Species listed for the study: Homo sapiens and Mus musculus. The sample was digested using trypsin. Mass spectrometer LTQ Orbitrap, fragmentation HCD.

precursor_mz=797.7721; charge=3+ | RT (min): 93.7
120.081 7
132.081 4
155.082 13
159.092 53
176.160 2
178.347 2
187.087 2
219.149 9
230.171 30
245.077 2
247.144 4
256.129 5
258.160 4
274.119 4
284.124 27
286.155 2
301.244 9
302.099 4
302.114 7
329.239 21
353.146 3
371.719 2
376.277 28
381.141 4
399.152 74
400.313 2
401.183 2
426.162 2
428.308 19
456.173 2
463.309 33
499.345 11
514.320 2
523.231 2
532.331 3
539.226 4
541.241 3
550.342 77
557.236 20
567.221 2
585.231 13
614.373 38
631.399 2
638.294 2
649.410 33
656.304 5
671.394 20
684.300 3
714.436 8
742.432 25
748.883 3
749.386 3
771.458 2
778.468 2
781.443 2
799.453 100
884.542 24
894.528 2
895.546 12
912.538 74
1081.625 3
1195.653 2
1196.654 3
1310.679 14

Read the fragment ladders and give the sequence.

The neutral mass calculated from the precursor m/z 797.7721 and charge 3+ is 2390.294 Da.

y ions read from the C-terminal end; the starting point is water plus a proton (19.018):
y1 376.277: +357.259 = K(+229.16)
y2 463.309: +87.032 = S
y3 550.342: +87.033 = S
y4 649.410: +99.068 = V
y6 895.546: +246.136 = tentatively F + V, order unknown
y7 1081.625: +186.079 = W
y8 1196.654: +115.029 = D
How far from the last y ion to MH+? 1194.65 = an unresolved gap

b ions in order from the N-terminus, measured from a proton (1.007):
b1 329.239: +328.232 = V with the terminal +229.16
b2 428.308: +99.069 = V
b3 499.345: +71.037 = A
b4 614.373: +115.028 = D
b5 671.394: +57.021 = G
b6 742.432: +71.038 = A
b7 799.453: +57.021 = G
b8 912.538: +113.085 = L/I
b? 1195.653: +283.115 = tentatively P + W, order unknown
b? 1310.679: +115.026 = D

From these steps alone: (tmt)-VVADGAGL{283.115}DW{246.136}VSSK(tmt). Read L as L or I.

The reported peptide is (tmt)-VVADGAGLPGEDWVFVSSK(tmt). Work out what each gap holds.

Gap 283.115 -> PGE (283.117)
Gap 246.136 -> VF (246.137)
Calculated mass 2390.289 Da; observed 2390.294 Da.

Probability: 99%
Fragment ions: 376.277 [y(1)+]; 463.309 [y(2)+]; 550.342 [y(3)+]; 649.410 [y(4)+]; 895.546 [y(6)+]; 1081.625 [y(7)+]; 1196.654 [y(8)+]; 329.239 [b(1)+]; 428.308 [b(2)+]; 499.345 [b(3)+]; 614.373 [b(4)+]; 671.394 [b(5)+]; 742.432 [b(6)+]; 799.453 [b(7)+]; 912.538 [b(8)+]; 1195.653 [b(11)+]; 1310.679 [b(12)+]; 532.331 [y(3)-H2O+]; 631.399 [y(4)-H2O+]; 778.468 [y(5)-H2O+]; 781.443 [b(7)-H2O+]; 894.528 [b(8)-H2O+]; 301.244 [a(1)+]; 400.313 [a(2)+]; 714.436 [a(6)+]; 771.458 [a(7)+]; 884.542 [a(8)+]; 155.082 [internal PG]; 219.149 [internal VF-CO]; 245.077 [internal ED]; 247.144 [internal VF]; 258.160 [internal WV-CO]; 274.119 [internal DW-CO]; 284.124 [internal PGE]; 286.155 [internal WV]; 302.099 [internal GED]; 302.114 [internal DW]; 399.152 [internal PGED]; 401.183 [internal DWV]; 585.231 [internal PGEDW]; 684.300 [internal PGEDWV]; 120.081 [immonium F]; 159.092 [immonium W]; 230.171 [tag ion]